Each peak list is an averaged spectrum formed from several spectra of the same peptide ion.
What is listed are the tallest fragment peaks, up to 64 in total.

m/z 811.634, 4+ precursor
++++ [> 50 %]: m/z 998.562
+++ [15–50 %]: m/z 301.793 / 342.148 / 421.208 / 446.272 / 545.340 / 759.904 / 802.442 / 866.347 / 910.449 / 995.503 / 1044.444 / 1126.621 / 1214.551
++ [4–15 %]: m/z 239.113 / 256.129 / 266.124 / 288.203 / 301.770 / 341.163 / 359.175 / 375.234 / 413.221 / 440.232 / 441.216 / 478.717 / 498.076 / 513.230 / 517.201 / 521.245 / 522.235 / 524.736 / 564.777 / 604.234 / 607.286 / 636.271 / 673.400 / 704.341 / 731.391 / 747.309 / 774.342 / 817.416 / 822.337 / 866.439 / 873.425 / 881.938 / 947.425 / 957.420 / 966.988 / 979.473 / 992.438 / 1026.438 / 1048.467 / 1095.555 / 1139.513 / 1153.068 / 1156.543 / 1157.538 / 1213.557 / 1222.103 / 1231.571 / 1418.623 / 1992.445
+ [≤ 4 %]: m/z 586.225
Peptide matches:
  QVMVYT[+79.9663]HDSIGLGEDGPTHQPVEQVASLR - 98%
Modifications: phosphorylation on T6; Calculated mass: 3242.5067 Da; Share of listed intensity explained: 64%; Protein: Transketolase 1 (tktA, P27302)
Fragment ions:
239.113  internal-TH
256.129  internal-GPT
266.124  internal-HQ
288.203  y2
341.163  b3-H2O
342.148  b3-NH3
359.175  b3
375.234  y3
421.208  b7-H3PO4(2+)
440.232  b4-H2O
441.216  b4-NH3
446.272  y4
478.717  b8-H3PO4(2+)
522.235  b9-H3PO4(2+)
545.340  y5
673.400  y6
704.341  b6-H3PO4
731.391  y13(2+)
759.904  y14(2+)
802.442  y7
817.416  y15(2+)
873.425  y16-NH3(2+)
881.938  y16(2+)
910.449  y17(2+)
966.988  y18(2+)
995.503  y19(2+)
998.562  y9
1095.555  y21(2+)
1126.621  y10
1153.068  y22(2+)
1156.543  b10-H3PO4
1213.557  b11-H3PO4

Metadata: Species: Escherichia coli. The fragments were produced by HCD.